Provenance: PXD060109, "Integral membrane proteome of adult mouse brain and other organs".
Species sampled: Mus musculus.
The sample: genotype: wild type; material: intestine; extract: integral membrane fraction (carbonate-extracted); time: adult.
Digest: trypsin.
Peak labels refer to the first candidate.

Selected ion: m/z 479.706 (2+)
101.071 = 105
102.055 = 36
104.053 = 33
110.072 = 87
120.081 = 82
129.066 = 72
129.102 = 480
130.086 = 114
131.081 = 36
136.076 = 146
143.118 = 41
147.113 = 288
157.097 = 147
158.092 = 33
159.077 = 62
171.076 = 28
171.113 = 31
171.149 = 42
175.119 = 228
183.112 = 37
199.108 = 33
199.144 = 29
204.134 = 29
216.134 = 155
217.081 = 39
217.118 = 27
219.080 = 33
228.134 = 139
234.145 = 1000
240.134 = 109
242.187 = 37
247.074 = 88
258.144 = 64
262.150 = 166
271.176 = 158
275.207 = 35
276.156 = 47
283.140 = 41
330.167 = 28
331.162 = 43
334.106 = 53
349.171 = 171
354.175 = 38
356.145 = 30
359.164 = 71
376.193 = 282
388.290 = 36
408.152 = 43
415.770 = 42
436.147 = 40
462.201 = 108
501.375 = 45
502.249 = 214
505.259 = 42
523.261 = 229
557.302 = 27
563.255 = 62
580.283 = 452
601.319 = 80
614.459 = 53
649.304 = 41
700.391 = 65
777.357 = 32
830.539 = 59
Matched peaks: y(1) at 175.119, y(2) at 262.150, y(3) at 376.193, y(4) at 523.261, y(5) at 580.283, b(2) at 157.097, b(3) at 228.134, b(5) at 436.147, y(1)-NH3 at 158.092, y(3)-NH3 at 359.164, y(5)-NH3 at 563.255, a(2) at 129.102, a(5) at 408.152, Imm-F at 120.081
Proposed peptide: VGAC(triox)GFNSR, probable, 90%
Intensity explained: 36%
Bonds covered: 7 of 8
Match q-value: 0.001
Protein: Long-chain fatty acid transport protein 4 (Slc27a4, Q91VE0)
Location: 400-408
Order not fixed by the main ion series: V1-G2